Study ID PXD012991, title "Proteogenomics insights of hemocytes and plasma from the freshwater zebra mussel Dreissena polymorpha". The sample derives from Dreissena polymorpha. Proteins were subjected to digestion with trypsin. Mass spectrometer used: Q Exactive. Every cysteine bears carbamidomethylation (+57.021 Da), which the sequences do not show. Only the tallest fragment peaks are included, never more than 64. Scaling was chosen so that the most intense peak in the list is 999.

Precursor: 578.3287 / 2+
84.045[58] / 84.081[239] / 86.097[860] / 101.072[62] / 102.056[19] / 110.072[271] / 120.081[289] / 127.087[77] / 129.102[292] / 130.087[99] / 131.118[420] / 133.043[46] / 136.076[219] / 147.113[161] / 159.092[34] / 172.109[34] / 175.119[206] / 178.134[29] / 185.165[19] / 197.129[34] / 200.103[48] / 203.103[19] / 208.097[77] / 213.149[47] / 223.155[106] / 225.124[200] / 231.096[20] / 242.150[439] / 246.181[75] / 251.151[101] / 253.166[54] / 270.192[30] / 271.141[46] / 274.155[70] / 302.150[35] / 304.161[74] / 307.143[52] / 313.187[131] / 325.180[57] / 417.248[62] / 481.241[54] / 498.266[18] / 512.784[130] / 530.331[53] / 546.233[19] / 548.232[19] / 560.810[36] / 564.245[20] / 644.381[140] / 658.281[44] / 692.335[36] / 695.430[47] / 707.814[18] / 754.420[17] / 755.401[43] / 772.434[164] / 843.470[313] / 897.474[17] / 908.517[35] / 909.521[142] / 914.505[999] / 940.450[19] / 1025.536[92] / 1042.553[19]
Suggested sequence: LQAAQNLIER 99%
Mods: none; Theoretical neutral mass: 1154.6408 Da; Error: +1.8 ppm; Bonds covered: 9 of 9; Source protein: ATP-dependent 6-phosphofructokinase (DPMN_022614, A0A9D4NMT4); Protein positions: 115-124; Protein's organism: Dreissena polymorpha; Precursor neutral mass: 1154.643 Da
Annotated peaks:
84.045[58] "imm(E-H2O)" / 84.081[239] "?" / 86.097[860] "imm(L/I)" / 101.072[62] "imm(Q)" / 102.056[19] "imm(E)" / 110.072[271] "?" / 120.081[289] "?" / 127.087[77] "?" / 129.102[292] "?" / 130.087[99] "?" / 131.118[420] "?" / 133.043[46] "?" / 136.076[219] "?" / 147.113[161] "?" / 159.092[34] "?" / 172.109[34] "int QA-CO" / 175.119[206] "y1+" / 178.134[29] "?" / 185.165[19] "?" / 197.129[34] "?" / 200.103[48] "int QA" / 203.103[19] "?" / 208.097[77] "?" / 213.149[47] "?" / 223.155[106] "?" / 225.124[200] "b2-NH3+" / 231.096[20] "?" / 242.150[439] "b2+" / 246.181[75] "?" / 251.151[101] "?" / 253.166[54] "?" / 270.192[30] "?" / 271.141[46] "int QAA" / 274.155[70] "?" / 302.150[35] "?" / 304.161[74] "y2+" / 307.143[52] "?" / 313.187[131] "b3+" / 325.180[57] "?" / 417.248[62] "y3+" / 481.241[54] "?" / 498.266[18] "?" / 512.784[130] "y9-H2O++" / 530.331[53] "y4+" / 546.233[19] "?" / 548.232[19] "?" / 560.810[36] "?" / 564.245[20] "?" / 644.381[140] "y5+" / 658.281[44] "?" / 692.335[36] "?" / 695.430[47] "?" / 707.814[18] "?" / 754.420[17] "y6-H2O+" / 755.401[43] "y6-NH3+" / 772.434[164] "y6+" / 843.470[313] "y7+" / 897.474[17] "y8-NH3+" / 908.517[35] "?" / 909.521[142] "?" / 914.505[999] "y8+" / 940.450[19] "?" / 1025.536[92] "y9-NH3+" / 1042.553[19] "y9+"